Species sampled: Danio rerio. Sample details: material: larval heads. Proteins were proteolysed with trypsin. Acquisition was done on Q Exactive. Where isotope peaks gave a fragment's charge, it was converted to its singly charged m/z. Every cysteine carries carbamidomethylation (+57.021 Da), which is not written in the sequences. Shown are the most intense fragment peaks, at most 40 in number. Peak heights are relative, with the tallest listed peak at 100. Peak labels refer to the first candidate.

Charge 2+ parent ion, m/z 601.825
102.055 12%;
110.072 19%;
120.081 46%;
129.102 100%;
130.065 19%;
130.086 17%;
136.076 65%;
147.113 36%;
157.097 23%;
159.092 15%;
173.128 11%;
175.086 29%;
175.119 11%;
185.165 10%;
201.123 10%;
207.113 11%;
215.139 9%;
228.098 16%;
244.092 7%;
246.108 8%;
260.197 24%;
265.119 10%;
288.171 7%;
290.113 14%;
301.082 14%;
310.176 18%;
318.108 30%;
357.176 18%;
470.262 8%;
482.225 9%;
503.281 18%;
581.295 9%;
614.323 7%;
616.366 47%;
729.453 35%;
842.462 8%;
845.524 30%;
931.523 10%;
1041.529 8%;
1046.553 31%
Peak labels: y(1) at 147.113, y(2) at 260.197, y(4) at 503.281, y(5) at 616.366, y(6) at 729.453, y(7) at 931.523, y(8) at 1046.553, b(2) at 157.097, y(1)-17 at 130.086, a(2) at 129.102, internal NE at 244.092, internal DW[Oxidation]-28 at 290.113, internal DW[Oxidation] at 318.108, internal LNE at 357.176, internal ILNE at 470.262, imm(E) at 102.055, imm(W) at 159.092
Call: GVDW[Oxidation]ILNEIK
Assignment confidence: 90%
Could also be: none in contention
Modifications: oxidation on W4
Share of listed intensity explained: 54%
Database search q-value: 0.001
Taxon: Danio rerio
Neutral mass: 1201.635 Da